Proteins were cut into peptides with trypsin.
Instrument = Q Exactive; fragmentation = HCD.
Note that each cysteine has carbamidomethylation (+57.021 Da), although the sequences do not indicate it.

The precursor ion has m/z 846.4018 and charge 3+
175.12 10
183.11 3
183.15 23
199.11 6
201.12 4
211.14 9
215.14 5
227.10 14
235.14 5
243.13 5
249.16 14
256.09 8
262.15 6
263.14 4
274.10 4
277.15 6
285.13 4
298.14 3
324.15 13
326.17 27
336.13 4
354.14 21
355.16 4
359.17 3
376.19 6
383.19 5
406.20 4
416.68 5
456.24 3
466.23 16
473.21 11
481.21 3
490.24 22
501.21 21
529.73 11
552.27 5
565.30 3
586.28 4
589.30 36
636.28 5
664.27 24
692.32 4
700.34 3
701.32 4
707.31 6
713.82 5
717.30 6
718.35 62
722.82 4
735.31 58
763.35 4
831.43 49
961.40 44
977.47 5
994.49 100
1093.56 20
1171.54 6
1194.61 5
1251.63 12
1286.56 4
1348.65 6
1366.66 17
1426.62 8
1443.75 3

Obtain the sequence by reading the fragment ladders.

The precursor is at m/z 846.4018, its charge is 3+, and its neutral mass is 2536.184 Da.

The y ions, taken from the C-terminus, build up from water plus a proton (19.018):
y1 175.12: +156.10 = R
y2 262.15: +87.03 = S
y3 376.19: +114.04 = N
y4 490.24: +114.05 = N
y5 589.30: +99.06 = V
y6 718.35: +129.05 = E
y7 831.43: +113.08 = L/I
y8 994.49: +163.06 = Y
y9 1093.56: +99.07 = V
y10 1194.61: +101.05 = T
y11 1251.63: +57.02 = G
y12 1366.66: +115.03 = D
Between the last y ion and the whole peptide (MH+): 1170.53 = a gap of unknown composition

b series from the N-terminal end, starting value H+ (1.007):
b(n) 354.14: +353.13 = a gap of unknown composition
b(n) 501.21: +147.07 = F
b(n) 664.27: +163.06 = Y
b(n) 735.31: +71.04 = A
b(n) 961.40: +226.09 = possibly E + P (order not shown)
b(n) 1171.54: +210.14 = possibly L/I + P (order not shown)
b(n) 1286.56: +115.02 = D

What the steps support is [353.13 Da]FYA[226.09 Da][210.14 Da]DGTVYLEVNNSR; they leave the rest open. Mass does not tell L from I, so L stands for either.

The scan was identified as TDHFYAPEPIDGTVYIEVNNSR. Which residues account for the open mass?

353.13: TDH, 353.134 by calculation
226.09: PE, 226.095 by calculation
210.14: PI, 210.137 by calculation
Its calculated mass is 2536.187 Da, and the precursor gives 2536.184.

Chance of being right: 99%
Matched peaks: y1 175.12, TV-H2O internal 183.11, PI-CO internal 183.15, PE-CO internal 199.11, TV internal 201.12, PI internal 211.14, IE-CO internal 215.14, PE internal 227.10, VY-CO internal 235.14, IE internal 243.13, YI-CO internal 249.16, DGT-H2O internal 256.09, y2 262.15, VY internal 263.14, DGT internal 274.10, YI internal 277.15, HF internal 285.13, APE internal 298.14, PEP internal 324.15, PID internal 326.17, b3-H2O 336.13, b3 354.14, y3-NH3 359.17, y3 376.19, PIDG internal 383.19, YIE internal 406.20, b7++ 416.68, IEVN internal 456.24, y4-NH3 473.21, b8++ 481.21, y4 490.24, b4 501.21, b9++ 529.73, PEPID internal 552.27, b10++ 586.28, y5 589.30, a5 636.28, b5 664.27, y6-H2O 700.34, y6-NH3 701.32, a6 707.31, b13-H2O++ 713.82, b6-H2O 717.30, y6 718.35, b13++ 722.82, b6 735.31, b14-H2O++ 763.35, y7 831.43, b8 961.40, y8-NH3 977.47, y8 994.49, y9 1093.56, b10 1171.54, y10 1194.61, y11 1251.63, b11 1286.56, y12-H2O 1348.65, y12 1366.66, b13-H2O 1426.62